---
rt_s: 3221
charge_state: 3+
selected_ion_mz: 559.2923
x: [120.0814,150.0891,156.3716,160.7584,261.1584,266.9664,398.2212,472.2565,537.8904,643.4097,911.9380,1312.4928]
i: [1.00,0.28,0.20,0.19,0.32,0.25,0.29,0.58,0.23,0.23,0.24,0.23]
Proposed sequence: FLHLLSMTFNPNNK, 0.60
Observed mass: 1674.855 Da
Marked peaks: 120.08 immonium F; 261.16 b2; 398.22 b3; 472.26 y4

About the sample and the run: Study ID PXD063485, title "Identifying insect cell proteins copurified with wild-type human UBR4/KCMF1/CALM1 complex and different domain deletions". Sample organism: Trichoplusia ni. Sample conditions: strain: High Five cells; material: purified recombinant human UBR4/KCMF1/CALM1 complex with copurified insect proteins; extract: HisTrap affinity and size-exclusion purification. The proteins were cleaved with trypsin. Note that the data were acquired on Orbitrap Exploris 480 with HCD fragmentation.